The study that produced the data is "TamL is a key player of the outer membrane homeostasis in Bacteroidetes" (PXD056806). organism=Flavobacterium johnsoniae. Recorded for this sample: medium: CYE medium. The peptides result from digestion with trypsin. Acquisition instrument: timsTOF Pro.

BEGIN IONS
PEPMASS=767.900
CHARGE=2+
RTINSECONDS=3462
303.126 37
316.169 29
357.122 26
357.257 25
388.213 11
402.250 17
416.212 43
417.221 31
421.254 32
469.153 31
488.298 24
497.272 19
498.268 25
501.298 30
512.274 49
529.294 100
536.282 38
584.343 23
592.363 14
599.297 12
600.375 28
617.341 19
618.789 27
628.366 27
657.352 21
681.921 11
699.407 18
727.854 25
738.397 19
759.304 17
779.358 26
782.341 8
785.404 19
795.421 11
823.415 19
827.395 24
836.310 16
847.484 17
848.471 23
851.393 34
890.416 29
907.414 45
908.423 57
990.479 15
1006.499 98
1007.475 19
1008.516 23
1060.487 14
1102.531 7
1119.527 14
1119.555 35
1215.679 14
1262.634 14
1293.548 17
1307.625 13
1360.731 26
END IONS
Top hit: SSQILVQENDFVR
Probability correct: 99%
Matched intensity: 40%; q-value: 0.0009; Protein match: DNA-directed RNA polymerase subunit beta' (rpoC, A5FIJ4); Position in protein: 1199-1211; Order taken from the database: E8-N9, F11-R13
Fragment assignments: 421.25 is y3, 536.28 is y4, 779.36 is y6, 907.41 is y7, 1006.50 is y8, 1360.73 is y11, 303.13 is b3, 416.21 is b4, 529.29 is b5, 628.37 is b6, 890.42 is y7-NH3, 1102.53 is y9-NH3, 512.27 is b5-NH3, 501.30 is a5